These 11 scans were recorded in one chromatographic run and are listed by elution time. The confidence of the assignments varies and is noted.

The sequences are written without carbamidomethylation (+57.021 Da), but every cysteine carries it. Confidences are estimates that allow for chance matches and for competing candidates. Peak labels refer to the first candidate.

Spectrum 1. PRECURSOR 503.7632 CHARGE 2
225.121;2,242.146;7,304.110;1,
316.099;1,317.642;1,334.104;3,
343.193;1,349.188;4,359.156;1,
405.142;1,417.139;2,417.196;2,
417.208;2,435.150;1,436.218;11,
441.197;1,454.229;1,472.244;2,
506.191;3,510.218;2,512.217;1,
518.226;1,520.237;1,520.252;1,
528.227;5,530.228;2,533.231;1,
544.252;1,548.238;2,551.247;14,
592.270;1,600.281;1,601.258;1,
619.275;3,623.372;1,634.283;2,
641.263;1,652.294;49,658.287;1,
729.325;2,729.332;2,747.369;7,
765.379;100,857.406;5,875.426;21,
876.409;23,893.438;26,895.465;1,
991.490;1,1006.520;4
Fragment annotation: y3 at 349.188 | y4 at 436.218 | y5 at 551.247 | y6 at 652.294 | y7 at 765.379 | y8 at 893.438 | b2 at 242.146 | y5-18 at 533.231 | y6-18 at 634.283 | y6-18^2 at 317.642 | y7-18 at 747.369 | y8-18 at 875.426 | y8-17 at 876.409 | b2-17 at 225.121 | prec at 1006.520 | TDS internal at 304.110 | DSM internal at 334.104 | QLT internal at 343.193 | DSMA internal at 405.142 | LTDS internal at 417.196 | TDSM internal at 435.150
Likeliest peptide: IQLTDSMAK [0.99]
Error: -4.6 ppm; Cleavages seen: 6 of 8

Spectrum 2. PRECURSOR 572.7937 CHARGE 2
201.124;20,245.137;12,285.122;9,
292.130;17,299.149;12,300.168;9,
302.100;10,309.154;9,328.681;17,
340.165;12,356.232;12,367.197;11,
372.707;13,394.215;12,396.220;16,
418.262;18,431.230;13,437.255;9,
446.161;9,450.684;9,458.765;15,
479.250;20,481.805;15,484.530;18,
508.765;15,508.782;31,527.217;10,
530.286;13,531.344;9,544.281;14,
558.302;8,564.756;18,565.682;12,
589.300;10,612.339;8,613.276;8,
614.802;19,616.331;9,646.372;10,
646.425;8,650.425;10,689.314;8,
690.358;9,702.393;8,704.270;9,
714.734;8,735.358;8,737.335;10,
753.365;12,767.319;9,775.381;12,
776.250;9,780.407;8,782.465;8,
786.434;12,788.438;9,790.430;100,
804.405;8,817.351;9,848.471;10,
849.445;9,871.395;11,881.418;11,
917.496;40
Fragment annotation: y4 at 418.262 | y5 at 531.344 | y6 at 646.372 | y7^2 at 367.197 | y8 at 790.430 | y9^2 at 431.230
Likeliest peptide: EPGAGSDLASLK [0.80]; or none of these [0.20]

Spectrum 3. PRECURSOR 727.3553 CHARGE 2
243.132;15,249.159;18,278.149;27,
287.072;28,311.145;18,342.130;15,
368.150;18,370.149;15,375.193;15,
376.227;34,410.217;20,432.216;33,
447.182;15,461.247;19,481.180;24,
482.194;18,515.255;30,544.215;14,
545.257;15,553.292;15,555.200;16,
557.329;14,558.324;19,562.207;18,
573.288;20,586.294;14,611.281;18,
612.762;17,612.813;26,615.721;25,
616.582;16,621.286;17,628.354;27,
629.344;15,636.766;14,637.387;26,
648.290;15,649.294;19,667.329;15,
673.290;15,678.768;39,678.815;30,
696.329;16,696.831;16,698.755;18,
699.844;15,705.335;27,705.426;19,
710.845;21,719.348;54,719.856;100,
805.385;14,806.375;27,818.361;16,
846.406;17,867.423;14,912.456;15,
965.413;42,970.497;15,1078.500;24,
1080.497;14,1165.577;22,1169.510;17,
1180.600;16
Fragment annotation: y4 at 432.216 | y8 at 805.385 | y9 at 965.413 | y10 at 1078.500 | y11^2 at 621.286 | b3 at 376.227 | y11-17^2 at 612.762
Likeliest peptide: VLYLCTGSQGEAR [0.90]
Error: -4.9 ppm; Cleavages seen: 5 of 12

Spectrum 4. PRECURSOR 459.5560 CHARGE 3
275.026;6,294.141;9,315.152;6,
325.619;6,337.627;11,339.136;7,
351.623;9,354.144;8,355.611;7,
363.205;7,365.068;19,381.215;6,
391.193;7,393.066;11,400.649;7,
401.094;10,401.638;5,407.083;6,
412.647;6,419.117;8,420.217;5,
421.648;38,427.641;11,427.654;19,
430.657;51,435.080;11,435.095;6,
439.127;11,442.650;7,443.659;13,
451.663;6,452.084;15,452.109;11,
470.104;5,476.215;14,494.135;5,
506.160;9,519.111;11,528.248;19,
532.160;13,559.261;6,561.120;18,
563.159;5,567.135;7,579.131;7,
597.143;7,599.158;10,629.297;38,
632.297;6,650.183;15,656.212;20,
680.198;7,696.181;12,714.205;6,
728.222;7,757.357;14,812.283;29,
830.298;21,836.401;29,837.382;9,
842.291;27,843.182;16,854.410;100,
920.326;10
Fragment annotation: y3 at 391.193 | y4 at 528.248 | y5 at 629.297 | y5^2 at 315.152 | y6 at 757.357 | y7 at 854.410 | y10^2 at 632.297 | y7-18 at 836.401 | y7-17 at 837.382 | y8-18^2 at 476.215
Likeliest peptide: IFFDPQTHTDR [0.99]
Error: -4.3 ppm; Cleavages seen: 6 of 10

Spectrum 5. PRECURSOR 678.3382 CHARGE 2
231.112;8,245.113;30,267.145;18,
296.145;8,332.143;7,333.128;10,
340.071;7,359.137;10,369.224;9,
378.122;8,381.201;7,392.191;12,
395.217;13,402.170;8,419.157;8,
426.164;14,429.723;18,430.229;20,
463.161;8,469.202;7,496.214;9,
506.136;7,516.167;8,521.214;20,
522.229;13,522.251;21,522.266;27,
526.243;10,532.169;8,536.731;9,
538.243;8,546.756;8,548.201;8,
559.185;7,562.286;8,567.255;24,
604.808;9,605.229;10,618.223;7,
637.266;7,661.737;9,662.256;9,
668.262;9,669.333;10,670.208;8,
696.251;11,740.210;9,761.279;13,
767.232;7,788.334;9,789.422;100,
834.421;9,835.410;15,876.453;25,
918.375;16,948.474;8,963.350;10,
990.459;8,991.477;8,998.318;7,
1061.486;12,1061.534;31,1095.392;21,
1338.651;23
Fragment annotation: y4 at 522.266 | y7 at 789.422 | y7^2 at 395.217 | y8 at 876.453 | y10 at 1061.534 | y11^2 at 604.808 | b5 at 567.255 | b8 at 834.421 | y8-18^2 at 429.723 | a2 at 267.145 | prec-18^2 at 669.333
Likeliest peptide: FFANSPAVSPYR [0.75]; or none of these [0.25]

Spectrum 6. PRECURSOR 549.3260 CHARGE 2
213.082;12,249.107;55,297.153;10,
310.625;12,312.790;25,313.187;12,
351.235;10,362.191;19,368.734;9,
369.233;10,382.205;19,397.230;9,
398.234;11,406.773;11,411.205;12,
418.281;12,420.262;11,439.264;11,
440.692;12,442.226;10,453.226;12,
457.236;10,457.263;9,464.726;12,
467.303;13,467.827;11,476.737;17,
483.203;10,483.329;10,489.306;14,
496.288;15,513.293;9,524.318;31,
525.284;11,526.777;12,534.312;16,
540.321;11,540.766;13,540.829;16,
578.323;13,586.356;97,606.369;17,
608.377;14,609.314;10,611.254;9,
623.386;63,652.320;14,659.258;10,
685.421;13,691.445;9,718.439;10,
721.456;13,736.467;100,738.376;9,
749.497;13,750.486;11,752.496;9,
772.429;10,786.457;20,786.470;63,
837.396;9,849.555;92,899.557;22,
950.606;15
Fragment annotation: y2 at 249.107 | y3 at 362.191 | b5 at 524.318 | b6 at 623.386 | b7 at 736.467 | b7^2 at 368.734 | b8 at 849.555 | b9 at 950.606 | y4-18 at 457.263 | prec-18^2 at 540.321 | PAQ internal at 297.153 | PAQVVL internal at 608.377
Likeliest peptide: KPAQVVLITE [0.90]
Error: -10.7 ppm; Cleavages seen: 5 of 9

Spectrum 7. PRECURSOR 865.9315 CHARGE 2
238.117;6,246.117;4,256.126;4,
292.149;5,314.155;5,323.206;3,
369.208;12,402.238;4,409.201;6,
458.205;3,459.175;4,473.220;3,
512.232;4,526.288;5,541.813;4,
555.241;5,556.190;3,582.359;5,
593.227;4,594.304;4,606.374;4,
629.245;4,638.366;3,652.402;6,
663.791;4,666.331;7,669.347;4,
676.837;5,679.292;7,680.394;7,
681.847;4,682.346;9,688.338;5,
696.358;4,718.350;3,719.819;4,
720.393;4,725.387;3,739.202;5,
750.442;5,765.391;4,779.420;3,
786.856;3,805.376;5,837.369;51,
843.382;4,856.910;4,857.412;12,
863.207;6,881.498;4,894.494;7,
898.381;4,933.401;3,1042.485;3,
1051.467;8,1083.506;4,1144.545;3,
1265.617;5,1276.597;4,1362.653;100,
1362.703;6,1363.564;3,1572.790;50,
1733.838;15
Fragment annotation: y7 at 837.369 | y9 at 1051.467 | y11 at 1265.617 | y12 at 1362.653 | y14 at 1572.790 | b3 at 256.126 | b4 at 369.208 | b7 at 680.394 | b9 at 894.494 | b3-18 at 238.117 | a7 at 652.402 | prec-17^2 at 857.412 | PTLDV internal at 526.288
Likeliest peptide: GTPLPTLDVPATYDDR [0.70]; or none of these [0.30]

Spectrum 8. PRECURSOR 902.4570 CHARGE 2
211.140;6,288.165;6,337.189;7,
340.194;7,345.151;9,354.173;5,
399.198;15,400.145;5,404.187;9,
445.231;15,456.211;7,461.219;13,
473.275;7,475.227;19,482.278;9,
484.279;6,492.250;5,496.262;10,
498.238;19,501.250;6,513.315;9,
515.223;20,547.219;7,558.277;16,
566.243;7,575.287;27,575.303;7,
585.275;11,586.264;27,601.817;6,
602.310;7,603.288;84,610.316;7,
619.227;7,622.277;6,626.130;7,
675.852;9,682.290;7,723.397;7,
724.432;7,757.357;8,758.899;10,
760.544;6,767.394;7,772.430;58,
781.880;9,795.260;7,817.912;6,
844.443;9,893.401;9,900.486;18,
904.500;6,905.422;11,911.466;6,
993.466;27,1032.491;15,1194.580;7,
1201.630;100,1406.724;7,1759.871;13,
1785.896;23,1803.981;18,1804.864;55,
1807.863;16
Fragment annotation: y7 at 772.430 | y8 at 900.486 | y11 at 1201.630 | y14^2 at 767.394 | b5 at 399.198 | b7 at 603.288 | b9 at 757.357 | b11 at 1032.491 | b7-18 at 585.275 | b7-17 at 586.264
Likeliest peptide: AAGAQGFPGFQPSNVLSR [0.90]
Error: -3.8 ppm; Cleavages seen: 6 of 17

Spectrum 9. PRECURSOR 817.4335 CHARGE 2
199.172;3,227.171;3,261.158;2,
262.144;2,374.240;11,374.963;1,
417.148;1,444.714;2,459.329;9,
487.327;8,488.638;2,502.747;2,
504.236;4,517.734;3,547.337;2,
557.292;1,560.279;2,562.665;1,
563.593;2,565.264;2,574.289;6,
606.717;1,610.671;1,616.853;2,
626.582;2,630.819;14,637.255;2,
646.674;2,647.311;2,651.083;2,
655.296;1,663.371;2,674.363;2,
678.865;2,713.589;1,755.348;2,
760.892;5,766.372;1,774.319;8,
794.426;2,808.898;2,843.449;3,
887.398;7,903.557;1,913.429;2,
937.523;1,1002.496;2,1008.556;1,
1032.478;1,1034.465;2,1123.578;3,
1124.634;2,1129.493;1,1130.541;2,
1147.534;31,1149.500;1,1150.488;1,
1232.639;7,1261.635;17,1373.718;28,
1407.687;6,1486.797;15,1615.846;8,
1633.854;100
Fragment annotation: y8 at 913.429 | y10 at 1147.534 | y12 at 1407.687 | y13^2 at 760.892 | b2 at 227.171 | b3 at 374.240 | b4 at 487.327 | b8 at 937.523 | b9 at 1008.556 | b10 at 1123.578 | b11^2 at 630.819 | b12 at 1373.718 | b13 at 1486.797 | y9-18 at 1032.478 | y10-18^2 at 565.264 | a4 at 459.329 | prec at 1633.854 | PHDTAD internal at 637.255
Likeliest peptide: LLFLPHDTADHIIE [0.99]
Error: +0.8 ppm; Cleavages seen: 11 of 13

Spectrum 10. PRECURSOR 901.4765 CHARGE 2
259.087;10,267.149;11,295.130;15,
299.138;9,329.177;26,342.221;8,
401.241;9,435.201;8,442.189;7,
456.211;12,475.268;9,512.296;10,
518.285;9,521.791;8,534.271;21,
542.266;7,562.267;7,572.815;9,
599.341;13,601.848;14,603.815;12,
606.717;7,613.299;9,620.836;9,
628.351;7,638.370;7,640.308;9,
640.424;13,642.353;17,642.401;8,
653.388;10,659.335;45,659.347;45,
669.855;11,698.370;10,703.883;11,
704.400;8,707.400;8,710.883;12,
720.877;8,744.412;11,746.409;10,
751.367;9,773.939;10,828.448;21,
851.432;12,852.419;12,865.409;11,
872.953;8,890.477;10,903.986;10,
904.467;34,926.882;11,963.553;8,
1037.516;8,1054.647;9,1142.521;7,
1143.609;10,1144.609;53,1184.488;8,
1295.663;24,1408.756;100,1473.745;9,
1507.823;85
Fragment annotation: no ion series assigned
Likeliest peptide: unidentified

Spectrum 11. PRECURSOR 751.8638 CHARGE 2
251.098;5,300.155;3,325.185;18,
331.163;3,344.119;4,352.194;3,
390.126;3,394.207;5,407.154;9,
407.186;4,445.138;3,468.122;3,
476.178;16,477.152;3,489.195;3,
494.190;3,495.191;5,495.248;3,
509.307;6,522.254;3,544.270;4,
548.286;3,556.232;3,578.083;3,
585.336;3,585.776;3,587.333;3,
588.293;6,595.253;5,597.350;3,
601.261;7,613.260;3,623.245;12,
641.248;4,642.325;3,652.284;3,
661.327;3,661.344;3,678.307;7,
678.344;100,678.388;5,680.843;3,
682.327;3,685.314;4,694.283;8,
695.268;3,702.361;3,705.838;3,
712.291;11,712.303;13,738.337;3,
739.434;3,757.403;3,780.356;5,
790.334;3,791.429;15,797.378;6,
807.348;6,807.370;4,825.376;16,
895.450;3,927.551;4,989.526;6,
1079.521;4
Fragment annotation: y7 at 678.344 | y8 at 791.429 | b3 at 407.154 | b4 at 494.190 | b6 at 712.291 | b7 at 825.376 | b3-17 at 390.126 | b4-18 at 476.178 | b5-18 at 623.245 | b6-18 at 694.283 | b6-17 at 695.268 | b7-18 at 807.370 | a7 at 797.378 | PGVA internal at 325.185
Likeliest peptide: DYQSFAIPGVASTF [0.90]
Error: +2.8 ppm; Cleavages seen: 4 of 13

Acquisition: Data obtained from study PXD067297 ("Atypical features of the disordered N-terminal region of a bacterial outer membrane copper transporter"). The sample was obtained from Caulobacter vibrioides NA1000. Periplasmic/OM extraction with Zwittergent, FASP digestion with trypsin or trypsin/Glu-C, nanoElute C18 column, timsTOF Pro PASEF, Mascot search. Experimental condition: strain: NA1000; medium: PYE. The proteins underwent trypsin digestion. Instrument: timsTOF Pro.